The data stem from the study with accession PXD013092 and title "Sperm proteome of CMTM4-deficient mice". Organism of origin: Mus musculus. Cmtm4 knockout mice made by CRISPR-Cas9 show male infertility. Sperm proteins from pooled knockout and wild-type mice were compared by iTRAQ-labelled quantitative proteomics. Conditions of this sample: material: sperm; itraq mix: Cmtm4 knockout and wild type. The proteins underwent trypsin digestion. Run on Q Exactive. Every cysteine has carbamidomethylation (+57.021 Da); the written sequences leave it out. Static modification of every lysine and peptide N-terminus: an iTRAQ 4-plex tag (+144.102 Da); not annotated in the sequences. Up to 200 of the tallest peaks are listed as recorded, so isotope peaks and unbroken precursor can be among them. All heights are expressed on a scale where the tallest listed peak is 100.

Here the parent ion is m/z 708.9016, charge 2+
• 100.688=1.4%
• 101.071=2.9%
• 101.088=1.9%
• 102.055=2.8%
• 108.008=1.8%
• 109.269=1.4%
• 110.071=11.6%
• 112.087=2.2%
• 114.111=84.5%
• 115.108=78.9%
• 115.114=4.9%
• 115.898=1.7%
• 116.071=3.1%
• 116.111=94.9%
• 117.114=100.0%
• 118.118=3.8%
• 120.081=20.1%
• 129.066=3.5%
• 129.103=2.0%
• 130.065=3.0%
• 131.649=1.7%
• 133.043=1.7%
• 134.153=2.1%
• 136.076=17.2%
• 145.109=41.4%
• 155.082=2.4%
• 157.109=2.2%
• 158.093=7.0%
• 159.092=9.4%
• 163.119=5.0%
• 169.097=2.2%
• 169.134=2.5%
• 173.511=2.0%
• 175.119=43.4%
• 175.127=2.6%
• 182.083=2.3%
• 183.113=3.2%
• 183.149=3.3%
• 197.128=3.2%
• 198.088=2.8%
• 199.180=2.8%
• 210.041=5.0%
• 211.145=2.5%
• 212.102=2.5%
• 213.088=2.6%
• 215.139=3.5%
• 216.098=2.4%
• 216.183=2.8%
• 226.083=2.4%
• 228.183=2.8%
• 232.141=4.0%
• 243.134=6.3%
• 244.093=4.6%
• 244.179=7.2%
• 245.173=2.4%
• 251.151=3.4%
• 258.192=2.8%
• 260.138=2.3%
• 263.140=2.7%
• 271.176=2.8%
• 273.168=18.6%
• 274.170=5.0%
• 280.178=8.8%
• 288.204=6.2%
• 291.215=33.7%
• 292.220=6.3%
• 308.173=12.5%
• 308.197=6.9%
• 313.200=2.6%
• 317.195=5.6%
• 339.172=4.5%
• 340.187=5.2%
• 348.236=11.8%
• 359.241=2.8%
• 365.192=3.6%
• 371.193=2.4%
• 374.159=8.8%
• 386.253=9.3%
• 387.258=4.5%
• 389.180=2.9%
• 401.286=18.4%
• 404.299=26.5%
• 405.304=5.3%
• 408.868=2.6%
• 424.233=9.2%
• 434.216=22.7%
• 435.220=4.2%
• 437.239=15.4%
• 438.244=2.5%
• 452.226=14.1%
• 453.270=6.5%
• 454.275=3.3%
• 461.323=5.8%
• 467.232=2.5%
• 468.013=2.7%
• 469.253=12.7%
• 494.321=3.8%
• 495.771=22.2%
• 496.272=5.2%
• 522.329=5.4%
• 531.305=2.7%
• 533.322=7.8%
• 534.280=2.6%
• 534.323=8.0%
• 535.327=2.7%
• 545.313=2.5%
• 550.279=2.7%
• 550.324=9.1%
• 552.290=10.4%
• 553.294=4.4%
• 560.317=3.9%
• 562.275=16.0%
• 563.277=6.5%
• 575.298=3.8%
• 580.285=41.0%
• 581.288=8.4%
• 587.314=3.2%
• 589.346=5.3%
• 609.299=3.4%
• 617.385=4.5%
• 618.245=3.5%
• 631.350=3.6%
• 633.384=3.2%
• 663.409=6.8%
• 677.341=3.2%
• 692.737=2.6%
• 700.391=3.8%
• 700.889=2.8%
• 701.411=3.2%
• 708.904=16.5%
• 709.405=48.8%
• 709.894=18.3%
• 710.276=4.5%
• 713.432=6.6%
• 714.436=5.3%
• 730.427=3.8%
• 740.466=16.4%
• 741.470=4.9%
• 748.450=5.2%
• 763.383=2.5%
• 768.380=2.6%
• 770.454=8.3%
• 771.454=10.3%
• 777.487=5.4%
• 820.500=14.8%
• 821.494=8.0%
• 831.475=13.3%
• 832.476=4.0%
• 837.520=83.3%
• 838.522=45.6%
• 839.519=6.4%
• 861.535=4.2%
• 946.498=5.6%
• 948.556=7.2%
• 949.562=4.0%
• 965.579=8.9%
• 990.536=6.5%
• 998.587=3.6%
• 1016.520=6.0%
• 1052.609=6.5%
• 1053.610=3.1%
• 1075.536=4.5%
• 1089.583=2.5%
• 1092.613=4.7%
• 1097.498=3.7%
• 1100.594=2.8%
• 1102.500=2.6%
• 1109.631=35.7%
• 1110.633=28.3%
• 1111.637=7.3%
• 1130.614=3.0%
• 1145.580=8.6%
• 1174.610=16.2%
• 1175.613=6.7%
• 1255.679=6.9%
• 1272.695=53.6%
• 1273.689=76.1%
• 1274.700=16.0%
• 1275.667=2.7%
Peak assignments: 175.119 [y1 +R]; 288.204 [y2 +L]; 401.286 [y3 +L]; 740.466 [y6 +PIE]; 837.520 [y7 +P]; 965.579 [y8 +Q]; 1052.609 [y9 +S]; 1109.631 [y10 +G]; 308.173 [b1 +Y]; 365.192 [b2 +G]; 452.226 [b3 +S]; 580.285 [b4 +Q]; 677.341 [b5 +P]; 1016.520 [b8 +PIE]; 157.109 [y1-H2O]; 158.093 [y1-NH3]; 271.176 [y2-NH3]; 820.500 [y7-NH3]; 948.556 [y8-NH3]; 1092.613 [y10-NH3]; 434.216 [b3-H2O]; 562.275 [b4-H2O]; 280.178 [a1]; 424.233 [a3]; 552.290 [a4]; 700.391 [p-NH3++]; 708.904 [p++]; 308.197 [int. PPI]; 340.187 [int. PIE]; 437.239 [int. PPIE]; 453.270 [int. PIEL]; 550.324 [int. PPIEL]; 663.409 [int. PPIELL]; 101.071 [immonium Q]; 102.055 [immonium E]; 112.087 [immonium R-NH3]; 136.076 [immonium Y]; 145.109 [whole tag]; 114.111 [reporter]; 115.108 [reporter]; 115.114 [reporter]; 116.111 [reporter]; 117.114 [reporter]; 118.118 [reporter 13C]; 435.220 [b3-H2O 13C]; 438.244 [int. PPIE 13C]; 454.275 [int. PIEL 13C]; 553.294 [a4 13C]; 563.277 [b4-H2O 13C]; 581.288 [b4 13C]; 700.889 [p-NH3++ 13C]; 741.470 [y6 13C]; 838.522 [y7 13C]; 839.519 [y7 13C2]; 949.562 [y8-NH3 13C]; 1053.610 [y9 13C]; 1110.633 [y10 13C]; 1111.637 [y10 13C2]
Peptide: YGSQPPIELLR
Conf.: 99%
Mods: only the fixed ones
Elemental formula: C62[13C]3H105N16[15N]O18
Matched intensity: 56%
Cleavages seen: 8 of 10
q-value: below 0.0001
Protein's organism: Mus musculus
Precursor neutral mass: 1415.789 Da